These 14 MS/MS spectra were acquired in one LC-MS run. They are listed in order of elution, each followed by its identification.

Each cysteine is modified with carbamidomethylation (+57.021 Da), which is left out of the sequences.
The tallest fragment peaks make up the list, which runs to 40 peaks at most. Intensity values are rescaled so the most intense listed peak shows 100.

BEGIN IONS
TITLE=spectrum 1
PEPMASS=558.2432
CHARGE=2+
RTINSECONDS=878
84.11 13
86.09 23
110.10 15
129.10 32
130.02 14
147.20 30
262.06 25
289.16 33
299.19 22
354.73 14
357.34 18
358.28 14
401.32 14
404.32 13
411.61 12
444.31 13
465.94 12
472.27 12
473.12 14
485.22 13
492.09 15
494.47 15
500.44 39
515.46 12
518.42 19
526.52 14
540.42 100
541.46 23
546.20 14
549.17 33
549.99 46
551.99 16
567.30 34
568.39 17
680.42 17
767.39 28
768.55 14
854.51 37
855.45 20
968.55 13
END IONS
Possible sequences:
#1 M[Oxidation]NSSIYDNR, probability 99%
Modified residues: oxidation on M1
Elemental formula: C44H70N14O18S
Mass error: +0.5 ppm
Explained intensity: 29%
Matched peaks: 86.09 -> imm(L/I), 262.06 -> b2, 289.16 -> y2, 404.32 -> y3, 567.30 -> y4, 680.42 -> y5, 767.39 -> y6, 768.55 -> y6 iso1, 854.51 -> y7, 855.45 -> y7 iso1, 968.55 -> y8

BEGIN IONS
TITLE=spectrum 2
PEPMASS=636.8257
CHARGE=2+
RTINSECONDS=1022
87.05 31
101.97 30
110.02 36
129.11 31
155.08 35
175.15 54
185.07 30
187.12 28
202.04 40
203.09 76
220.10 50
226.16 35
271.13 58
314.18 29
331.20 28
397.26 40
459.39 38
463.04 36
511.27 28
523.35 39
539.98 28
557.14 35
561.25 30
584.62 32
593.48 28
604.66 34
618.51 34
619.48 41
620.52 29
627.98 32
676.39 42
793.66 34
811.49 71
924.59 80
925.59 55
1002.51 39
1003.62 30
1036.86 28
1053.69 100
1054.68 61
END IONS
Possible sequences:
#1 KAAPPGSTTLENS, probability 90%
Modified residues: none
Elemental formula: C53H89N15O21
Mass error: +0.9 ppm
Explained intensity: 39%
Matched peaks: 220.10 -> y2, 271.13 -> b3, 331.20 -> y3-H2O, 463.04 -> b10²⁺, 627.98 -> precursor-H2O²⁺, 811.49 -> b9, 924.59 -> b10, 925.59 -> b10 iso1, 1002.51 -> y10, 1003.62 -> y10 iso1, 1053.69 -> b11, 1054.68 -> b11 iso1

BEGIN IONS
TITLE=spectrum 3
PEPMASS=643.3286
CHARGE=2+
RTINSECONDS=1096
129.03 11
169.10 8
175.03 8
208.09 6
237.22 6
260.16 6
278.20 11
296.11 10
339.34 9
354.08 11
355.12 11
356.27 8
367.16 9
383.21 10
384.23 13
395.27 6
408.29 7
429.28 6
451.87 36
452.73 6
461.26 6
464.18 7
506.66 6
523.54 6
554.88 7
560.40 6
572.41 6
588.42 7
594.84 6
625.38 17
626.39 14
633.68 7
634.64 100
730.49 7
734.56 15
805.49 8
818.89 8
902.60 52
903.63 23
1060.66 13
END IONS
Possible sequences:
#1 QPSAPASSTNLGR, probability 99%
Modified residues: none
Elemental formula: C52H88N18O20
Mass error: +0.3 ppm
Explained intensity: 59%
Matched peaks: 175.03 -> y1, 208.09 -> b2-H2O, 296.11 -> b3-NH3, 367.16 -> b4-NH3, 384.23 -> b4, 451.87 -> y9²⁺, 464.18 -> b5-NH3, 560.40 -> y5, 634.64 -> precursor-H2O²⁺, 734.56 -> y7, 805.49 -> y8, 902.60 -> y9, 903.63 -> y9 iso1, 1060.66 -> y11

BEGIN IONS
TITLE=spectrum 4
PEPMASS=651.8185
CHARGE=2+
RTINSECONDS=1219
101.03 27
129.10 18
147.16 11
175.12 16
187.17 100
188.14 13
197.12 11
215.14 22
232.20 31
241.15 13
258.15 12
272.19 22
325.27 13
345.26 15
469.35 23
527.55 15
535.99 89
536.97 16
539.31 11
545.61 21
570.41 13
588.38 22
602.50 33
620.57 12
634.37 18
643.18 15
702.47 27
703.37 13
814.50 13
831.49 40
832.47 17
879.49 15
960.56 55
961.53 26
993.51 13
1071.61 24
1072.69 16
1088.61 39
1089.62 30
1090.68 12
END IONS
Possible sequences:
#1 TLQEENNELGR, probability 99%
Modified residues: none
Elemental formula: C52H87N17O22
Mass error: +1.0 ppm
Explained intensity: 68%
Matched peaks: 175.12 -> y1, 187.17 -> a2, 197.12 -> b2-H2O, 215.14 -> b2, 232.20 -> y2, 325.27 -> b3-H2O, 345.26 -> y3, 535.99 -> y9-H2O²⁺, 570.41 -> y5-H2O, 588.38 -> y5, 643.18 -> precursor-H2O²⁺, 702.47 -> y6, 703.37 -> y6 iso1, 814.50 -> y7-NH3, 831.49 -> y7, 832.47 -> y7 iso1, 960.56 -> y8, 961.53 -> y8 iso1, 1071.61 -> b9, 1072.69 -> b9 iso1, 1088.61 -> y9, 1089.62 -> y9 iso1

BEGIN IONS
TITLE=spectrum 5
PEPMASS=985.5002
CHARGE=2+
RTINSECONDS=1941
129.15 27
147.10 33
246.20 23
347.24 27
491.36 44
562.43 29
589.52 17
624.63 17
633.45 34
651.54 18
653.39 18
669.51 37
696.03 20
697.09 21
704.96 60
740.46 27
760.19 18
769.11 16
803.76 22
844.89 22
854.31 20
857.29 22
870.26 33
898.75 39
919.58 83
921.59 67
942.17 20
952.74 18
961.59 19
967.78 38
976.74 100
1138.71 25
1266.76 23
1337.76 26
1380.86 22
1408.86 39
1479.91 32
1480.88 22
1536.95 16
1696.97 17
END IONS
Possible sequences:
#1 SSGPGPGELRAEQAAAGSTVK, probability 99%
Modified residues: none
Elemental formula: C81H136N26O31
Mass error: -0.3 ppm
Explained intensity: 72%
Matched peaks: 129.15 -> y1-H2O, 147.10 -> y1 or a2, 246.20 -> y2, 347.24 -> y3, 491.36 -> y5, 562.43 -> y6, 633.45 -> y7, 651.54 -> y13²⁺ or b8-H2O, 669.51 -> b8, 704.96 -> b15²⁺, 740.46 -> b16²⁺, 769.11 -> b17²⁺, 870.26 -> y18²⁺, 898.75 -> y19²⁺, 921.59 -> b10-NH3, 942.17 -> y20²⁺, 961.59 -> y10, 976.74 -> precursor-H2O²⁺, 1138.71 -> b12, 1266.76 -> b13, 1337.76 -> b14, 1380.86 -> a15, 1408.86 -> b15, 1479.91 -> b16, 1480.88 -> b16 iso1, 1536.95 -> b17, 1696.97 -> a19

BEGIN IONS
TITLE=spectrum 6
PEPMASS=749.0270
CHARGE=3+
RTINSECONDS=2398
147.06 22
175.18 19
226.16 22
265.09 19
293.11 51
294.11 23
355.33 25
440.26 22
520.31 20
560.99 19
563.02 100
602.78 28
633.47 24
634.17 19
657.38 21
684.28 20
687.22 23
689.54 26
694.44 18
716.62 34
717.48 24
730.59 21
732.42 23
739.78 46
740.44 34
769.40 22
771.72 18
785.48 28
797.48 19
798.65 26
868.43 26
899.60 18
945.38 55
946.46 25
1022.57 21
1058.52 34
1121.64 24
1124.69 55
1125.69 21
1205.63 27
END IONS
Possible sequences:
#1 VPNDSHFAPGVPQEIHESER, probability 90%
Modified residues: none
Elemental formula: C97H145N29O33
Mass error: +1.4 ppm
Explained intensity: 46%
Matched peaks: 175.18 -> y1, 293.11 -> b3-H2O, 520.31 -> y4, 563.02 -> y9²⁺, 633.47 -> b6-NH3, 657.38 -> y5, 689.54 -> y12²⁺, 769.40 -> a7, 797.48 -> b7, 798.65 -> y14²⁺, 868.43 -> b8, 899.60 -> y7, 1022.57 -> b10, 1121.64 -> b11, 1124.69 -> y9, 1125.69 -> y9 iso1, 1205.63 -> y10-H2O

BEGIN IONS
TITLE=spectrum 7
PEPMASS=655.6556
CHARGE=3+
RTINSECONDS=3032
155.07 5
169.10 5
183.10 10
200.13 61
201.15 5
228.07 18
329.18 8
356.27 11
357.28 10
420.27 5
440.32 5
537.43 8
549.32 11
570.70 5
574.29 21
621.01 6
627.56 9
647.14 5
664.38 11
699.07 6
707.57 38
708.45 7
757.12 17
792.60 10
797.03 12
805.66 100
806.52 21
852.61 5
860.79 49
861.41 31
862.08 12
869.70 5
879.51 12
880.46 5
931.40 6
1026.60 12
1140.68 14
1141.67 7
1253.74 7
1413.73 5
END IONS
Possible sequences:
#1 NIQPVCLNFSKDESSAR, probability 99%
Modified residues: only the fixed ones
Elemental formula: C82H133N25O29S
Mass error: +1.4 ppm
Explained intensity: 70%
Matched peaks: 200.13 -> a2, 228.07 -> b2, 356.27 -> b3, 420.27 -> y4, 440.32 -> y8²⁺, 537.43 -> y14³⁺, 549.32 -> y5, 570.70 -> y10²⁺, 627.56 -> y11²⁺, 664.38 -> y6, 707.57 -> y12²⁺, 757.12 -> y13²⁺, 792.60 -> y7, 805.66 -> y14²⁺, 860.79 -> b15²⁺, 869.70 -> y15²⁺, 879.51 -> y8, 880.46 -> y8 iso1, 1026.60 -> y9, 1140.68 -> y10, 1141.67 -> y10 iso1, 1253.74 -> y11, 1413.73 -> y12

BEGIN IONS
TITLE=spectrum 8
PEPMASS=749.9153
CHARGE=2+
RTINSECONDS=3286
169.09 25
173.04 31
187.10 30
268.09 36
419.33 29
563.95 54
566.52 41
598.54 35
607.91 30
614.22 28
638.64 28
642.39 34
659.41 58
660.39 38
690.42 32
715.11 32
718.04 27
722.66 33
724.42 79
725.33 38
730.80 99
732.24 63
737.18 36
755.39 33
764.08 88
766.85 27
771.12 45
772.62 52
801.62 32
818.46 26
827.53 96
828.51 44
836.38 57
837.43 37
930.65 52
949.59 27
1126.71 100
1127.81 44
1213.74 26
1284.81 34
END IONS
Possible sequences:
#1 ITASPVEQLQGVTR, probability 90%
Modified residues: none
Elemental formula: C64H111N19O22
Mass error: +0.6 ppm
Explained intensity: 21%
Matched peaks: 187.10 -> a2, 563.95 -> y10²⁺, 801.62 -> y7, 930.65 -> y8, 1126.71 -> y10, 1127.81 -> y10 iso1, 1213.74 -> y11, 1284.81 -> y12

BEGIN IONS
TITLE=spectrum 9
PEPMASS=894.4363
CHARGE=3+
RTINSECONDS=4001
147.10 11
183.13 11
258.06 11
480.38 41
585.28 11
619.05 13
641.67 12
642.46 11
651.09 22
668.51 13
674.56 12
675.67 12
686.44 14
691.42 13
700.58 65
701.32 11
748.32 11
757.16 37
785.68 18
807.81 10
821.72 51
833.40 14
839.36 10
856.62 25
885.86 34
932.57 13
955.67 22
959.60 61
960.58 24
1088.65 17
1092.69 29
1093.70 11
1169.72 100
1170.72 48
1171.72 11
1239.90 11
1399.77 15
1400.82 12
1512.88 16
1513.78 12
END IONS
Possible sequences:
#1 KVSFSCGTDM[Oxidation]GNVLPLPGDNNTITK, probability 90%
Modified residues: oxidation on M10
Elemental formula: C113H185N31O40S2
Mass error: +1.3 ppm
Explained intensity: 52%
Matched peaks: 147.10 -> y1, 480.38 -> y9²⁺, 651.09 -> b12²⁺, 700.58 -> b13²⁺, 757.16 -> b14²⁺, 959.60 -> y9, 960.58 -> y9 iso1, 1169.72 -> y11, 1170.72 -> y11 iso1, 1399.77 -> b13, 1400.82 -> b13 iso1, 1512.88 -> b14, 1513.78 -> b14 iso1

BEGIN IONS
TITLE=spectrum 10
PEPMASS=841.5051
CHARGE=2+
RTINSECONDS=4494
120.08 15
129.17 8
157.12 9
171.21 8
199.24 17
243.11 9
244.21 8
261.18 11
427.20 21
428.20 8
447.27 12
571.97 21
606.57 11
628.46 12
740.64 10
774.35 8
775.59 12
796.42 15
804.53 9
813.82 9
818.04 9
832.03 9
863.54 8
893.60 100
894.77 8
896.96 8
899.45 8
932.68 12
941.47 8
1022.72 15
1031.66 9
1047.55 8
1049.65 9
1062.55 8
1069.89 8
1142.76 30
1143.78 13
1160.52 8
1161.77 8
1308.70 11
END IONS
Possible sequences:
#1 ALLELPIQHALAPAPK, probability 90%
Modified residues: none
Elemental formula: C79H132N20O20
Mass error: +1.8 ppm
Explained intensity: 31%
Matched peaks: 129.17 -> y1-H2O, 157.12 -> a2, 427.20 -> b4, 428.20 -> b4 iso1, 571.97 -> y11²⁺, 628.46 -> y12²⁺, 740.64 -> y14-H2O²⁺, 804.53 -> y8, 932.68 -> y9, 1069.89 -> b10-NH3, 1142.76 -> y11, 1143.78 -> y11 iso1

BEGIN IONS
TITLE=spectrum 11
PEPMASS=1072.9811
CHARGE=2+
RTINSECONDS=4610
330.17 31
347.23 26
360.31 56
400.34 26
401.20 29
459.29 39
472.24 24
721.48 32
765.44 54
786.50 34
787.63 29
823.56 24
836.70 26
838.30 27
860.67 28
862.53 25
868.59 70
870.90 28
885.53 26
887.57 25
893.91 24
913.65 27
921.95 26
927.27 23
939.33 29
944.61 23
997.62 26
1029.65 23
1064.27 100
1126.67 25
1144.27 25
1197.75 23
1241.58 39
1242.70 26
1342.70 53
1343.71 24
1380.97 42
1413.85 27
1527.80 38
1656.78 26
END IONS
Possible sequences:
#1 QFAAAENATDEEFFDVGAGR, probability 99%
Modified residues: none
Elemental formula: C93H133N25O34
Mass error: +1.4 ppm
Explained intensity: 59%
Matched peaks: 330.17 -> b3-NH3, 347.23 -> b3, 360.31 -> y4, 400.34 -> b4-H2O, 401.20 -> b4-NH3, 459.29 -> y5, 472.24 -> b5-NH3, 721.48 -> y7, 786.50 -> b8-NH3, 868.59 -> y8, 887.57 -> b9-NH3, 997.62 -> y9, 1064.27 -> precursor-H2O²⁺, 1126.67 -> y10, 1241.58 -> y11, 1242.70 -> y11 iso1, 1342.70 -> y12, 1343.71 -> y12 iso1, 1413.85 -> y13, 1527.80 -> y14, 1656.78 -> y15

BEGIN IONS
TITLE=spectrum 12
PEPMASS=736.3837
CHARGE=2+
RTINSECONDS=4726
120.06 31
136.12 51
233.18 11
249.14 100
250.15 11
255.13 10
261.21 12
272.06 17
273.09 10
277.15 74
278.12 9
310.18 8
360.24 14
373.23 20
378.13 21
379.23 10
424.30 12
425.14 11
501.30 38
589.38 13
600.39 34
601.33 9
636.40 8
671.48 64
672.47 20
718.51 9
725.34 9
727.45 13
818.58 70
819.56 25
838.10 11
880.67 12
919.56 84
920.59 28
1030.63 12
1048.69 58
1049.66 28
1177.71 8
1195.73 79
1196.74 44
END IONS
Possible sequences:
#1 YLFETFAVQTPR, probability 99%
Modified residues: none
Elemental formula: C70H102N16O19
Mass error: +1.4 ppm
Explained intensity: 80%
Matched peaks: 120.06 -> imm(F), 249.14 -> a2, 255.13 -> y2-NH3, 277.15 -> b2, 373.23 -> y3, 424.30 -> b3, 501.30 -> y4, 589.38 -> y10-H2O²⁺, 600.39 -> y5, 601.33 -> y5 iso1, 636.40 -> b5-H2O, 671.48 -> y6, 672.47 -> y6 iso1, 727.45 -> precursor-H2O²⁺, 818.58 -> y7, 819.56 -> y7 iso1, 919.56 -> y8, 920.59 -> y8 iso1, 1030.63 -> y9-H2O, 1048.69 -> y9, 1049.66 -> y9 iso1, 1177.71 -> y10-H2O, 1195.73 -> y10, 1196.74 -> y10 iso1

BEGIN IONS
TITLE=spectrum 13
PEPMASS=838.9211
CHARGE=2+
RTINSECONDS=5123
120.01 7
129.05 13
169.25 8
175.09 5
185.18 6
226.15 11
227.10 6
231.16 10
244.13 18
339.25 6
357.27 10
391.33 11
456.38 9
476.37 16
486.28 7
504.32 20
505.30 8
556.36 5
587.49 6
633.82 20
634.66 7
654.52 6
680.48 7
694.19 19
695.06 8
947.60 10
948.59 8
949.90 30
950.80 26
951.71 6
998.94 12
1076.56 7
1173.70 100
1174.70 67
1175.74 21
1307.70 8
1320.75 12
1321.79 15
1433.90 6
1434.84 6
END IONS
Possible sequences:
#1 KDLFPEFVEFYSR, probability 99%
Modified residues: none
Elemental formula: C81H113N17O22
Mass error: +1.8 ppm
Explained intensity: 55%
Matched peaks: 120.01 -> imm(F), 175.09 -> y1, 226.15 -> b2-H2O, 244.13 -> b2, 339.25 -> b3-H2O, 357.27 -> b3, 476.37 -> a4, 486.28 -> b4-H2O, 504.32 -> b4, 505.30 -> b4 iso1, 587.49 -> y9²⁺, 947.60 -> y7, 1076.56 -> y8, 1173.70 -> y9, 1174.70 -> y9 iso1, 1320.75 -> y10, 1433.90 -> y11, 1434.84 -> y11 iso1

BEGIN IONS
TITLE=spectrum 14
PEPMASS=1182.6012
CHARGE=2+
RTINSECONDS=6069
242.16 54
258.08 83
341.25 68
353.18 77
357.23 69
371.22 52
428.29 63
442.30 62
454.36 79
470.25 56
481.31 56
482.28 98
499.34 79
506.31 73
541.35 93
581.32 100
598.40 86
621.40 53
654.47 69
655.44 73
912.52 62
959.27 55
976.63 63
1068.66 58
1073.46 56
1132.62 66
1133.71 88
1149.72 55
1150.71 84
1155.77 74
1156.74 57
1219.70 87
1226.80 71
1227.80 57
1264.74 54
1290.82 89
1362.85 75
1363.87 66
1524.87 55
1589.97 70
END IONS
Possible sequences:
#1 QIQEVIESFASGVQQVDALM[Oxidation]R, probability 99%
Modified residues: oxidation on M20
Elemental formula: C101H166N28O35S
Mass error: +3.7 ppm
Explained intensity: 31%
Matched peaks: 242.16 -> b2, 481.31 -> b4-H2O, 482.28 -> b4-NH3, 499.34 -> b4, 506.31 -> y4, 598.40 -> b5, 621.40 -> y5, 976.63 -> y8, 1132.62 -> y10, 1219.70 -> y11, 1290.82 -> y12, 1524.87 -> y14

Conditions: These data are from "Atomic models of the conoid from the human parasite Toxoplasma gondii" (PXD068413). Sample species: Toxoplasma gondii. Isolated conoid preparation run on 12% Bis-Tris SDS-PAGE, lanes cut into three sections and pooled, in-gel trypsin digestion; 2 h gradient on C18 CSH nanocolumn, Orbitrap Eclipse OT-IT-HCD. Digestion of the proteins employed trypsin. Mass spectrometer used: Orbitrap Eclipse. Fragments were measured at unit resolution, so match them within 0.5 m/z.